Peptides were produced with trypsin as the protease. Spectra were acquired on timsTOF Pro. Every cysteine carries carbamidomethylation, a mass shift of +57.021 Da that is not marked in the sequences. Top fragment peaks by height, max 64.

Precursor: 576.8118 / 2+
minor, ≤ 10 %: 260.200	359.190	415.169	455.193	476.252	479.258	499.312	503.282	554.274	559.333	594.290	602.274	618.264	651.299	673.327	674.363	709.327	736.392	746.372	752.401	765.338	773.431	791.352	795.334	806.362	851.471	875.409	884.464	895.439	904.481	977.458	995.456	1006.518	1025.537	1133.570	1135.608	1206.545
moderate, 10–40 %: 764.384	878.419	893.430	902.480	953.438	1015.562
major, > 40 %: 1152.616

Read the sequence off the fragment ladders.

Taking the precursor at m/z 576.8118 with its charge of 2+, we get a neutral mass of 1151.609 Da.

y series (read from the C-terminus; start 19.018, water plus a proton):
y2 260.200: +241.182 = a gap, perhaps K + L/I
y? 559.333: +299.133 = a stretch of undetermined residues
y? 674.363: +115.030 = D
y? 773.431: +99.068 = V
y? 902.480: +129.049 = E
y? 1015.562: +113.082 = L/I
MH+ minus the last y ion: 137.05 = H

Starting from a proton (1.007), the b series reads from the N-terminus:
b? 479.258: +478.251 = a stretch of undetermined residues
b? 594.290: +115.032 = D
b? 651.299: +57.009 = G
b? 764.384: +113.085 = L/I
b? 893.430: +129.046 = E
b? 1006.518: +113.088 = L/I
Last b -> MH+ - H2O (whole peptide): 128.09 = K

The peptide assignment is HLEVDGIEIK, for which the calculated mass is 1151.619 Da. Telling L from I takes more than these masses.

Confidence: 99%
Ions assigned:
y(2)	260.200
y(5)	559.333
y(6)	674.363
y(7)	773.431
y(8)	902.480
y(9)	1015.562
b(4)	479.258
b(5)	594.290
b(6)	651.299
b(7)	764.384
b(8)	893.430
b(9)	1006.518
y(8)-H2O	884.464
b(7)-H2O	746.372
b(8)-H2O	875.409
a(7)	736.392
precursor	1152.616